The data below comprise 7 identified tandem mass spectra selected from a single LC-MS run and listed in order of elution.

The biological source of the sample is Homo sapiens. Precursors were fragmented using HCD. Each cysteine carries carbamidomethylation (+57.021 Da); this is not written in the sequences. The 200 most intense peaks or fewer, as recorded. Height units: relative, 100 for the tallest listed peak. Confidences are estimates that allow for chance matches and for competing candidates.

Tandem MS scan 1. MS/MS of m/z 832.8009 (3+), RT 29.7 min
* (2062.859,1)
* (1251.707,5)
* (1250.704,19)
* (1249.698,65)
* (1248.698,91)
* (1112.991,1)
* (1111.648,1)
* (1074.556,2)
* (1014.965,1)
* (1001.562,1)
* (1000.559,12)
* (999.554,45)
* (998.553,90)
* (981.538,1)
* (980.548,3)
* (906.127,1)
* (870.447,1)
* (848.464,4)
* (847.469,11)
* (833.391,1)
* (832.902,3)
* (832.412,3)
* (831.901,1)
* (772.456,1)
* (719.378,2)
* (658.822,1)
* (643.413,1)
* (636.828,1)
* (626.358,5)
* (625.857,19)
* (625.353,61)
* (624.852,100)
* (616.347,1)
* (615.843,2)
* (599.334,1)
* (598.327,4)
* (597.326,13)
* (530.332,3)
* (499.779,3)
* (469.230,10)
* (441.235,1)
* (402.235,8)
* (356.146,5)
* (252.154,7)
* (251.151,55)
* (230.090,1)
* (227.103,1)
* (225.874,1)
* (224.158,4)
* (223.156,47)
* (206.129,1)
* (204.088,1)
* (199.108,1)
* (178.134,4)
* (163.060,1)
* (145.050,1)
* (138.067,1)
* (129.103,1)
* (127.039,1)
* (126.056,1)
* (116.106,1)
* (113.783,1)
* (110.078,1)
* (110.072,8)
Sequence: [+42.0106]-PEVRKLPEEKHIPEELKPTGK
Confidence: probable
Runners-up: none
Taxon: Homo sapiens
Assignments: 110.072 imm(H), 129.103 y1-18, 199.108 internal PT, 223.156 internal HI-28, 224.158 internal HI-28 13C, 227.103 internal PE, 251.151 internal HI, 252.154 internal HI 13C, 356.146 internal PEE, 402.235 y4, 469.230 internal LPEE, 499.779 y9^2, 530.332 y5, 597.326 internal PEELK, 598.327 internal PEELK 13C, 599.334 internal PEELK 13C2, 615.843 b10-18^2, 616.347 b10-18^2 13C, 624.852 b10^2, 625.353 b10^2 13C, 625.857 b10^2 13C2, 626.358 b10^2 13C3, 643.413 y6, 772.456 y7, 980.548 y9-18, 998.553 y9, 999.554 y9 13C, 1000.559 y9 13C2, 1001.562 y9 13C3, 1111.648 y10, 1248.698 b10, 1249.698 b10 13C, 1250.704 b10 13C2, 1251.707 b10 13C3

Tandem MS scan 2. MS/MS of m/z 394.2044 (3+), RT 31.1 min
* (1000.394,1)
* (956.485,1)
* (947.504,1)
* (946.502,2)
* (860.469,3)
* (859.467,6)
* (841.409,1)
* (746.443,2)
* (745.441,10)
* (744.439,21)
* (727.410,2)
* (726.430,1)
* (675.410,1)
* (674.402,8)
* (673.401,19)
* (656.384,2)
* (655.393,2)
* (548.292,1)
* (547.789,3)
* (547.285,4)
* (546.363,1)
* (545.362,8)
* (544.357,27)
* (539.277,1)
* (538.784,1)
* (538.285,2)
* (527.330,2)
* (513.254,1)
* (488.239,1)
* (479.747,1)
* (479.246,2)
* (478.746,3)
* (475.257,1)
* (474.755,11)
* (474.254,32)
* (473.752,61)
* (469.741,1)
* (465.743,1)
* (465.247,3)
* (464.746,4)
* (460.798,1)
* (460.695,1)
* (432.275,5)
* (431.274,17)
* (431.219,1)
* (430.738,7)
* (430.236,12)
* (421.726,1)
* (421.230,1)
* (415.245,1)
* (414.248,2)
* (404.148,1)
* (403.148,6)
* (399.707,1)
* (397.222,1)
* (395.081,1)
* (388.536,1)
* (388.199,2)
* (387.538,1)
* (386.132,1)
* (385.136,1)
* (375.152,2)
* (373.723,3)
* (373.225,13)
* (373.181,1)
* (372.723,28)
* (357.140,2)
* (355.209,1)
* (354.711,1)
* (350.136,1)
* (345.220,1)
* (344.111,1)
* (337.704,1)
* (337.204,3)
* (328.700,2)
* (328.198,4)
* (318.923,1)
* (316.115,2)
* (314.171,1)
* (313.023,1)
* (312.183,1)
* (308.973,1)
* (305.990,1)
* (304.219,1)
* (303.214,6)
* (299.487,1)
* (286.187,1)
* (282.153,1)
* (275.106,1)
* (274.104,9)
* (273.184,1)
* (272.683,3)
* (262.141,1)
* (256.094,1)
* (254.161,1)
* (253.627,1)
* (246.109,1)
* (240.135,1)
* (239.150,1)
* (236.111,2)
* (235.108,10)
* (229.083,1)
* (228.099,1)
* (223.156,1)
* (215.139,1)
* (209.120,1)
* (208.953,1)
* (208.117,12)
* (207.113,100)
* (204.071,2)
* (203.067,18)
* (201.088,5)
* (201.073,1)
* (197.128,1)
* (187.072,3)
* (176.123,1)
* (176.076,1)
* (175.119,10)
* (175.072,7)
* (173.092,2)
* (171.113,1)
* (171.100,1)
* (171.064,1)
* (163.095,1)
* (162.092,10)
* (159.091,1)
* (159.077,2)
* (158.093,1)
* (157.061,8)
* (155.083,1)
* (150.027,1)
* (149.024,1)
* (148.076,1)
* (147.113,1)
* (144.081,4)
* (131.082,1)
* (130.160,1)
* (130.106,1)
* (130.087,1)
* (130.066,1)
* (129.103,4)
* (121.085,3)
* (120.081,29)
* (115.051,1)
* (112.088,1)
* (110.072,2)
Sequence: SFSDAEIQKR
Confidence: confident
Runners-up: none
Taxon: Homo sapiens
Assignments: 112.088 imm(R-17), 120.081 imm(F), 121.085 imm(F) 13C, 158.093 y1-17, 159.077 internal DA-28, 173.092 internal AE-28, 175.072 internal SD-28, 175.119 y1, 176.076 internal SD-28 13C, 176.123 y1 13C, 187.072 internal DA, 201.088 internal AE, 203.067 internal SD, 204.071 internal SD 13C, 207.113 a2, 208.117 a2 13C, 209.120 a2 13C2, 235.108 b2, 236.111 b2 13C, 256.094 internal SDA-18, 272.683 y4^2, 273.184 y4^2 13C, 274.104 internal SDA, 275.106 internal SDA 13C, 286.187 y2-17, 303.214 y2, 304.219 y2 13C, 314.171 internal AEI, 316.115 internal DAE, 328.198 y5-18^2, 328.700 y5-18^2 13C, 337.204 y5^2, 337.704 y5^2 13C, 350.136 internal FSD, 372.723 y6^2, 373.225 y6^2 13C, 373.723 y6^2 13C2, 388.199 prec-18^3, 388.536 prec-18^3 13C, 403.148 internal SDAE, 404.148 internal SDAE 13C, 414.248 y3-17, 421.230 y7-18^2, 421.726 y7-17^2, 430.236 y7^2, 430.738 y7^2 13C, 431.274 y3, 432.275 y3 13C, 464.746 y8-18^2, 465.247 y8-18^2 13C, 473.752 y8^2, 474.254 y8^2 13C, 474.755 y8^2 13C2, 475.257 y8^2 13C3, 527.330 y4-17, 538.285 y9-18^2, 538.784 y9-18^2 13C, 544.357 y4, 545.362 y4 13C, 546.363 y4 13C2, 547.285 y9^2, 547.789 y9^2 13C, 548.292 y9^2 13C2, 655.393 y5-18, 673.401 y5, 674.402 y5 13C, 675.410 y5 13C2, 726.430 y6-18, 727.410 y6-17, 744.439 y6, 745.441 y6 13C, 746.443 y6 13C2, 859.467 y7, 860.469 y7 13C, 946.502 y8, 947.504 y8 13C

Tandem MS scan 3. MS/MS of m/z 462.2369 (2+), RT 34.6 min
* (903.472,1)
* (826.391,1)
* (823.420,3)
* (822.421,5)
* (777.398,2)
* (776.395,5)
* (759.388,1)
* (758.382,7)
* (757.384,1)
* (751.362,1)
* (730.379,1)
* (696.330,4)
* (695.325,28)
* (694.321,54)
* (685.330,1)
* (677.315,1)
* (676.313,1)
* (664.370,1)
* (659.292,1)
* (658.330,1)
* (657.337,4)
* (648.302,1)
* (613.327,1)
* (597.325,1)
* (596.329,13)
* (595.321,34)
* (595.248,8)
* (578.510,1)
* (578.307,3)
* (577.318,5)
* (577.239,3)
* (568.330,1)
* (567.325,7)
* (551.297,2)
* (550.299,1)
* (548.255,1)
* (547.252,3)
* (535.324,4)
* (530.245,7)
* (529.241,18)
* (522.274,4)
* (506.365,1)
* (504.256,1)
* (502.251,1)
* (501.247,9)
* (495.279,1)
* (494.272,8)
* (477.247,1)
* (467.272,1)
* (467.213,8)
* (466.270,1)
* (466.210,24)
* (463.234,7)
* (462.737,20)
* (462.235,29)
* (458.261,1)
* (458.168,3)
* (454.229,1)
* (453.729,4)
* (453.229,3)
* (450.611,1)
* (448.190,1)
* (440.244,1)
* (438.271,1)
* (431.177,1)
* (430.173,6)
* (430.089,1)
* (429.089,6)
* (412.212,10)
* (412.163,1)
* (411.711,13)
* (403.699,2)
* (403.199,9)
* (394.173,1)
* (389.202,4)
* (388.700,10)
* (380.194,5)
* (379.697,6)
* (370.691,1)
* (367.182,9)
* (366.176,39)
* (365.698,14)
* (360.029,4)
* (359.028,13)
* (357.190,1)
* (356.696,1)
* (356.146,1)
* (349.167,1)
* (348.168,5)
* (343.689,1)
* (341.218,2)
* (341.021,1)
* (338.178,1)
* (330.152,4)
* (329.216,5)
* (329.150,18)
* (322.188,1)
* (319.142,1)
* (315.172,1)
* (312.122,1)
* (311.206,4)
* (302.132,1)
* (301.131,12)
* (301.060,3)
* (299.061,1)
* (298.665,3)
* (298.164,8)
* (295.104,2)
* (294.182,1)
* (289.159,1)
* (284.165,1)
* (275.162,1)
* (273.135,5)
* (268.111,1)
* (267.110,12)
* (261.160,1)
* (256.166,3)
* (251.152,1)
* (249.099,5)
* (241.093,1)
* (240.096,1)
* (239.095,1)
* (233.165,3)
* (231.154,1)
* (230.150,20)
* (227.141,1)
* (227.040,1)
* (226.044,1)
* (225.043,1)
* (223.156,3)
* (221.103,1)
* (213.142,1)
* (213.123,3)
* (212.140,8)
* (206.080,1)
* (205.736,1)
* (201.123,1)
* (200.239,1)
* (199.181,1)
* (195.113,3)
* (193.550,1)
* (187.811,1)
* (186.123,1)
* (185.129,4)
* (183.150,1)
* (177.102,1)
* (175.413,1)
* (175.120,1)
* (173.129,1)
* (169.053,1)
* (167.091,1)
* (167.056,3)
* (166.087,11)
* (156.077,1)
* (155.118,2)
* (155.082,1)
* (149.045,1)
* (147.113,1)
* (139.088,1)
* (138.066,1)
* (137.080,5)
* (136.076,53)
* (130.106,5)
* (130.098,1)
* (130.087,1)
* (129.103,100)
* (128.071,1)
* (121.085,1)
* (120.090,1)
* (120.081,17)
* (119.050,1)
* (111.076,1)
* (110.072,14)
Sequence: TKVEHYF
Confidence: confident
Runners-up: none
Taxon: Homo sapiens
Assignments: 110.072 imm(H), 111.076 imm(H) 13C, 120.081 imm(F), 121.085 imm(F) 13C, 136.076 imm(Y), 137.080 imm(Y) 13C, 166.087 y1, 167.091 y1 13C, 212.140 b2-18, 213.123 b2-17, 213.142 b2-18 13C, 230.150 b2, 231.154 b2 13C, 249.099 internal EH-18, 267.110 internal EH, 268.111 internal EH 13C, 273.135 internal HY-28, 289.159 b5-18^2, 298.164 b5^2, 298.665 b5^2 13C, 301.131 internal HY, 302.132 internal HY 13C, 311.206 b3-18, 329.150 y2, 329.216 b3, 330.152 y2 13C, 348.168 internal VEH-18, 366.176 internal VEH, 367.182 internal VEH 13C, 370.691 b6-18^2, 379.697 b6^2, 380.194 b6^2 13C, 403.199 y6-17^2, 403.699 y6-17^2 13C, 411.711 y6^2, 412.163 internal EHY-18, 412.212 y6^2 13C, 430.173 internal EHY, 431.177 internal EHY 13C, 453.229 prec-18^2, 458.261 b4, 462.235 prec^2, 462.737 prec^2 13C, 463.234 prec^2 13C2, 466.210 y3, 467.213 y3 13C, 494.272 internal KVEH, 495.279 internal KVEH 13C, 529.241 internal VEHY, 530.245 internal VEHY 13C, 567.325 a5, 568.330 a5 13C, 577.239 y4-18, 595.248 y4, 595.321 b5, 596.329 b5 13C, 676.313 y5-18, 677.315 y5-18 13C, 694.321 y5, 695.325 y5 13C, 696.330 y5 13C2, 758.382 b6, 759.388 b6 13C, 822.421 y6, 823.420 y6 13C

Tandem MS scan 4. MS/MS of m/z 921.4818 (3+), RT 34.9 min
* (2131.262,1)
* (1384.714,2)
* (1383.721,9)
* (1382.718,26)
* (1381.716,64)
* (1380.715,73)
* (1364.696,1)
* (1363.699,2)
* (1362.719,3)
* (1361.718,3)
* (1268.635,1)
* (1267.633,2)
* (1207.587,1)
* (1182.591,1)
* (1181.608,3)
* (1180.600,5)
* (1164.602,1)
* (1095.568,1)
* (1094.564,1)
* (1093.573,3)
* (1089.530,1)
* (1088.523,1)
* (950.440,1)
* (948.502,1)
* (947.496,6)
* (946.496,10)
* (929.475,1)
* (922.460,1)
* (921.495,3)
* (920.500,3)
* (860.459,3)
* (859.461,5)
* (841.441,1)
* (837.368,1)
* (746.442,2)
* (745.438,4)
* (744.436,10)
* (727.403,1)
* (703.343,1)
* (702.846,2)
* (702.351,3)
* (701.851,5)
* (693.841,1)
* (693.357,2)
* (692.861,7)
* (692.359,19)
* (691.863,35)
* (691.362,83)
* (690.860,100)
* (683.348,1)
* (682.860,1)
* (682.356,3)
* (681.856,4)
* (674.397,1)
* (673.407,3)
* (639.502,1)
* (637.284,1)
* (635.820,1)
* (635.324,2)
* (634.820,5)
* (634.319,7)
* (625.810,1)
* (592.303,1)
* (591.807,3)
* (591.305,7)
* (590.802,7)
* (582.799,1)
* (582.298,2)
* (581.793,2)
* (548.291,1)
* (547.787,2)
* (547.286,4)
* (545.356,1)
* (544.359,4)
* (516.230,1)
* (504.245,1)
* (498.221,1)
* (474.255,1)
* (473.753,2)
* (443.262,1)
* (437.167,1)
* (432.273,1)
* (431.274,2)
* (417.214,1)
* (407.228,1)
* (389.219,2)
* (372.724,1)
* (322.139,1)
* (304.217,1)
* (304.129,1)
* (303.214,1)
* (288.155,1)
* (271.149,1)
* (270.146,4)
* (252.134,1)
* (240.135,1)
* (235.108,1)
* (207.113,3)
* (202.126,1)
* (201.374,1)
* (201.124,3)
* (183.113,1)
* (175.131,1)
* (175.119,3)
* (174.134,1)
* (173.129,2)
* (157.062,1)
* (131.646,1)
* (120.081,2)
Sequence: VVHDHEKNGLPRLSSFSDAEIQKR
Confidence: probable
Runners-up: none
Taxon: Homo sapiens
Assignments: 120.081 imm(F), 173.129 internal LS-28, 174.134 internal LS-28 13C, 175.119 y1, 183.113 internal LS-18, 201.124 internal LS, 202.126 internal LS 13C, 207.113 internal SF-28, 235.108 internal SF, 270.146 internal LSS-18, 271.149 internal LSS-18 13C, 288.155 internal LSS, 303.214 y2, 304.129 internal SSF-18, 304.217 y2 13C, 322.139 internal SSF, 372.724 y6^2, 431.274 y3, 437.167 internal SFSD, 473.753 y8^2, 474.255 y8^2 13C, 544.359 y4, 547.286 y9^2, 547.787 y9^2 13C, 548.291 y9^2 13C2, 581.793 y10-18^2, 582.298 y10-18^2 13C, 582.799 y10-18^2 13C2, 590.802 y10^2, 591.305 y10^2 13C, 591.807 y10^2 13C2, 625.810 y11-17^2, 634.319 y11^2, 634.820 y11^2 13C, 635.324 y11^2 13C2, 635.820 y11^2 13C3, 673.407 y5, 681.856 y12-18^2, 682.356 y12-18^2 13C, 682.860 y12-18^2 13C2, 690.860 y12^2, 691.362 y12^2 13C, 691.863 y12^2 13C2, 692.359 y12^2 13C3, 744.436 y6, 745.438 y6 13C, 746.442 y6 13C2, 859.461 y7, 860.459 y7 13C, 929.475 y8-17, 946.496 y8, 947.496 y8 13C, 948.502 y8 13C2, 1093.573 y9, 1180.600 y10, 1181.608 y10 13C, 1267.633 y11, 1268.635 y11 13C, 1363.699 y12-17, 1364.696 y12-17 13C, 1380.715 y12, 1381.716 prec^2

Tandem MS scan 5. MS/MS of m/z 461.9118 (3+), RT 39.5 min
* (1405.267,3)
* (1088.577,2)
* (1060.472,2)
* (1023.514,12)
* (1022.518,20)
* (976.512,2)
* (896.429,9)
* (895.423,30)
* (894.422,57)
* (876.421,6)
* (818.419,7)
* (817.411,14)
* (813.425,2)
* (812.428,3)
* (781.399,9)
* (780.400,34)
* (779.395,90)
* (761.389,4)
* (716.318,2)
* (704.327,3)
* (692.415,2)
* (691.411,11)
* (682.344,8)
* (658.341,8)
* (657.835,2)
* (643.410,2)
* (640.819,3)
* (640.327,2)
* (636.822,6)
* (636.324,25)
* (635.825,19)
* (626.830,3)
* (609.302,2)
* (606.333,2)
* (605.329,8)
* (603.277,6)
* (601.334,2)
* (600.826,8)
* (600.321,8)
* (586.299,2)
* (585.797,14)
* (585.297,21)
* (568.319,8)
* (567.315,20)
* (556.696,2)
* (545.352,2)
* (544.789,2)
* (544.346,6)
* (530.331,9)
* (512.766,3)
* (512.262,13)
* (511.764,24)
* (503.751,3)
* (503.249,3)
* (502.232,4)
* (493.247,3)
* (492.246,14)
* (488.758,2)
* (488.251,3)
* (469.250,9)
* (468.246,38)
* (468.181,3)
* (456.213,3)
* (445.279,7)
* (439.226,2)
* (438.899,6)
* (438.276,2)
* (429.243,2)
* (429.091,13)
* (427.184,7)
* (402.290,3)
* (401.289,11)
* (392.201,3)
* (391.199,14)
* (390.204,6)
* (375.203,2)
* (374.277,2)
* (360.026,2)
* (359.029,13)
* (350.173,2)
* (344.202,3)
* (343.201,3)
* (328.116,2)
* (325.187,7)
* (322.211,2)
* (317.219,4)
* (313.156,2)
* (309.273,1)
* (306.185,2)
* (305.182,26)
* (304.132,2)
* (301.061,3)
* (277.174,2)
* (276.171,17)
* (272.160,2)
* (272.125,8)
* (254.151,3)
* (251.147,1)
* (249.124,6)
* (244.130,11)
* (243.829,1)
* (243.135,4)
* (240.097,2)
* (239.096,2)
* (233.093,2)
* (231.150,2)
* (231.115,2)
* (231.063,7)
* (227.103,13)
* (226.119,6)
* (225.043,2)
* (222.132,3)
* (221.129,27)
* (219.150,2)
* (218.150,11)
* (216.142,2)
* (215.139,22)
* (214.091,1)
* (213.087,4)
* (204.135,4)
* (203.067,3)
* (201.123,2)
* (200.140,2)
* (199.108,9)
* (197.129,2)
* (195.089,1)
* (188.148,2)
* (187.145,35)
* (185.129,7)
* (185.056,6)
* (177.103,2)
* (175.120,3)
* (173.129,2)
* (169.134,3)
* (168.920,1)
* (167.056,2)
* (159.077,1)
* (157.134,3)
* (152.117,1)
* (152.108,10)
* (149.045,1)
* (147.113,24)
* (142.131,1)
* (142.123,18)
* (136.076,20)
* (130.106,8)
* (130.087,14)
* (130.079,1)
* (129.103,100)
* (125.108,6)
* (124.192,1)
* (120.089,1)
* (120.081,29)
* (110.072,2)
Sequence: LTFKDPDVYSAK
Confidence: confident
Runners-up: none
Taxon: Homo sapiens
Assignments: 120.081 imm(F), 129.103 y1-18, 130.087 y1-17, 130.106 y1-18 13C, 136.076 imm(Y), 147.113 y1, 159.077 internal SA, 187.145 a2, 188.148 a2 13C, 197.129 b2-18, 200.140 y2-18, 201.123 y2-17, 213.087 internal DP, 214.091 internal DP 13C, 215.139 b2, 216.142 b2 13C, 218.150 y2, 221.129 internal TF-28, 222.132 internal TF-28 13C, 231.115 internal TF-18, 244.130 internal KD, 249.124 internal TF, 276.171 internal FK, 277.174 internal FK 13C, 305.182 y3, 306.185 y3 13C, 328.116 internal DPD, 344.202 b3-18, 350.173 internal VYS, 390.204 y7^2, 391.199 internal FKD, 392.201 internal FKD 13C, 427.184 internal DPDV, 456.213 internal KDPD, 468.246 y4, 469.250 y4 13C, 488.251 internal FKDP, 492.246 internal TFKD, 493.247 internal TFKD 13C, 503.249 y9-17^2, 503.751 y9-17^2 13C, 511.764 y9^2, 512.262 y9^2 13C, 512.766 y9^2 13C2, 567.315 y5, 568.319 y5 13C, 585.297 y10^2, 585.797 y10^2 13C, 586.299 y10^2 13C2, 605.329 b5, 606.333 b5 13C, 635.825 y11^2, 636.324 y11^2 13C, 636.822 y11^2 13C2, 682.344 y6, 761.389 y7-18, 779.395 y7, 780.400 y7 13C, 781.399 y7 13C2, 817.411 b7, 818.419 b7 13C, 894.422 y8, 895.423 y8 13C, 896.429 y8 13C2, 1022.518 y9, 1023.514 y9 13C

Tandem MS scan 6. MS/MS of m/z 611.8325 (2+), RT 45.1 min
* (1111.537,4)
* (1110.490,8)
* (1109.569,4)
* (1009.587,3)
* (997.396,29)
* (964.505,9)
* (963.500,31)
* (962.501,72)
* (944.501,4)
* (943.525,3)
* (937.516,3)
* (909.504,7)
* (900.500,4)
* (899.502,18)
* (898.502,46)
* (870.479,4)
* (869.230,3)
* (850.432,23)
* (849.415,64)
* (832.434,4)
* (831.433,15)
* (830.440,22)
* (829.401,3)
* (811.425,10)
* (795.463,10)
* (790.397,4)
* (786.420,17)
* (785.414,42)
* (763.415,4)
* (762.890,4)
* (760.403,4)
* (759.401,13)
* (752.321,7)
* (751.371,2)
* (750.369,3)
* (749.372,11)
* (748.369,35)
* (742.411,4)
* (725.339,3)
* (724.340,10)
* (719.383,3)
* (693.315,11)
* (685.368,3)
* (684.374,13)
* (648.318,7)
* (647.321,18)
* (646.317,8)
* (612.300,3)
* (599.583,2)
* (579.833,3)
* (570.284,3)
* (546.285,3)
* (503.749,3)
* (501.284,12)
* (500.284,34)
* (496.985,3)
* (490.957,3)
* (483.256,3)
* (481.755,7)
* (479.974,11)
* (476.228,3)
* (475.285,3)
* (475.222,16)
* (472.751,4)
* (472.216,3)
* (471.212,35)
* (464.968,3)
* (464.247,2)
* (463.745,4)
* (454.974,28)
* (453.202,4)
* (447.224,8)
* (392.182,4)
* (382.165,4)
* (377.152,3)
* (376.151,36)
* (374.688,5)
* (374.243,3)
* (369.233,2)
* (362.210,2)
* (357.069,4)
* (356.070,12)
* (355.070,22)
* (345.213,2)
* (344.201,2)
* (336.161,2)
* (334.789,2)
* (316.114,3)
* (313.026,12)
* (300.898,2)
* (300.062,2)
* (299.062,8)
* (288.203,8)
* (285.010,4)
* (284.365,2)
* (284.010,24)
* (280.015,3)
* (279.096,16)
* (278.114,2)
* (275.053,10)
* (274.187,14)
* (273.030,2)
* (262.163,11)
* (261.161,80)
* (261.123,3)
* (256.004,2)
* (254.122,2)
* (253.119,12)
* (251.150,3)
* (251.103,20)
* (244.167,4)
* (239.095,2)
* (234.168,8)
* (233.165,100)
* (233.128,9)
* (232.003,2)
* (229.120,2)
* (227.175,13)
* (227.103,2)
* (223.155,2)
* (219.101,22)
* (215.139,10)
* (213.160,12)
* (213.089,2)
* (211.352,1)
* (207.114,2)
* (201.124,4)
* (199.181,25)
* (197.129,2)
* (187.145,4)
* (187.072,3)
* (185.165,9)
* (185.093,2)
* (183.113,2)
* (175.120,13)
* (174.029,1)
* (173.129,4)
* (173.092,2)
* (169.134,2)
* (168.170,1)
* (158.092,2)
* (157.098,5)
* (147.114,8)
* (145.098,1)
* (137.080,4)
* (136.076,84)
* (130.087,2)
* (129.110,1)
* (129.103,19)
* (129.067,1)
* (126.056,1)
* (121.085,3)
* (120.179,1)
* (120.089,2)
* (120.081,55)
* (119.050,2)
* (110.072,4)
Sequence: LFLTTM[+15.9949]PEVR
Confidence: confident
Runners-up: none
Taxon: Homo sapiens
Assignments: 120.081 imm(F), 121.085 imm(F) 13C, 158.092 y1-17, 175.120 y1, 233.165 a2, 234.168 a2 13C, 261.161 b2, 262.163 b2 13C, 274.187 y2, 344.201 internal FLT-18, 362.210 internal FLT, 374.243 b3, 374.688 y6^2, 472.751 y8-18^2, 481.755 y8^2, 483.256 y4-17, 500.284 y4, 501.284 y4 13C, 546.285 y9-18^2, 579.833 prec-64^2, 647.321 y5, 684.374 y6-64, 748.369 y6, 749.372 y6 13C, 750.369 y6 13C2, 751.371 y6 13C3, 785.414 y7-64, 786.420 y7-64 13C, 849.415 y7, 898.502 y8-64, 899.502 y8-64 13C, 900.500 y8-64 13C2, 962.501 y8, 963.500 y8 13C, 964.505 y8 13C2, 1109.569 y9

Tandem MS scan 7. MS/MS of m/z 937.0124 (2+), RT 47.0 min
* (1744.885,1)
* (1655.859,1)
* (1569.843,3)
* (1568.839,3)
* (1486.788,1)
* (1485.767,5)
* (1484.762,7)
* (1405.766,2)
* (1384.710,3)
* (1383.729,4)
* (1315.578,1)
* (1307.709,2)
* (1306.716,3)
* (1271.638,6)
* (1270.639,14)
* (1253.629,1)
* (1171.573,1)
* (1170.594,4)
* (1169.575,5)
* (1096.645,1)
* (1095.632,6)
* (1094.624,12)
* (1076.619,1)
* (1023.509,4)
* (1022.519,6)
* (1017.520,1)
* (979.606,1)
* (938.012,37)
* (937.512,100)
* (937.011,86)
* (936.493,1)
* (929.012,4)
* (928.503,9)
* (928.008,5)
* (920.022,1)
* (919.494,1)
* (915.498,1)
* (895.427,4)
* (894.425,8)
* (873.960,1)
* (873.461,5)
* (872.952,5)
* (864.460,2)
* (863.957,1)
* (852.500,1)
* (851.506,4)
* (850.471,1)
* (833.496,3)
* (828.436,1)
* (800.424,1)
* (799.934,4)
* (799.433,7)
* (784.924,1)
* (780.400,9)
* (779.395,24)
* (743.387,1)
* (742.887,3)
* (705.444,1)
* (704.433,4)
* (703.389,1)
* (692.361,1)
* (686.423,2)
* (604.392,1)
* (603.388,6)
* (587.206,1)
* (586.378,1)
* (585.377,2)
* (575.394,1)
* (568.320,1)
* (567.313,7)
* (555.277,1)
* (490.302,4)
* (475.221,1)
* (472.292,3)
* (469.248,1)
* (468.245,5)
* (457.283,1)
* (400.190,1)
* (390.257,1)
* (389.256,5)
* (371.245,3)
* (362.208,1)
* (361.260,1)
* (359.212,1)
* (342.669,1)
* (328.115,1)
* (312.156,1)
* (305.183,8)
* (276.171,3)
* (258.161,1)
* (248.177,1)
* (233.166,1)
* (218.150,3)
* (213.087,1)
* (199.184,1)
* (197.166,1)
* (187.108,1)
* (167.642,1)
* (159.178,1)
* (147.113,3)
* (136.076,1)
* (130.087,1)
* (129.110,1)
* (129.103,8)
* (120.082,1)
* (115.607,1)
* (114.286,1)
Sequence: KFITLTFKDPDVYSAK
Confidence: confident
Runners-up: none
Taxon: Homo sapiens
Assignments: 120.082 imm(F), 129.103 y1-18, 130.087 y1-17, 136.076 imm(Y), 147.113 y1, 213.087 internal DP, 218.150 y2, 248.177 a2, 258.161 b2-18, 276.171 b2, 305.183 y3, 312.156 internal PDV, 328.115 internal DPD, 361.260 a3, 362.208 internal FIT, 371.245 b3-18, 389.256 b3, 390.257 b3 13C, 468.245 y4, 469.248 y4 13C, 472.292 b4-18, 475.221 internal PDVY, 490.302 b4, 567.313 y5, 568.320 y5 13C, 575.394 a5, 585.377 b5-18, 586.378 b5-18 13C, 603.388 b5, 604.392 b5 13C, 686.423 b6-18, 692.361 y12^2, 703.389 b12^2, 704.433 b6, 742.887 y13^2, 743.387 y13^2 13C, 779.395 y7, 780.400 y7 13C, 784.924 b13^2, 799.433 y14^2, 799.934 y14^2 13C, 828.436 b14^2, 833.496 b7-18, 851.506 b7, 863.957 b15^2, 864.460 y15-17^2, 872.952 y15^2, 873.461 y15^2 13C, 873.960 y15^2 13C2, 894.425 y8, 895.427 y8 13C, 928.008 prec-18^2, 928.503 prec-17^2, 929.012 prec-17^2 13C, 937.011 prec^2, 937.512 prec^2 13C, 938.012 prec^2 13C2, 979.606 b8, 1022.519 y9, 1076.619 b9-18, 1094.624 b9, 1095.632 b9 13C, 1169.575 y10, 1270.639 y11, 1271.638 y11 13C, 1306.716 b11, 1307.709 b11 13C, 1383.729 y12, 1405.766 b12, 1484.762 y13, 1485.767 y13 13C, 1568.839 b13, 1569.843 b13 13C, 1655.859 b14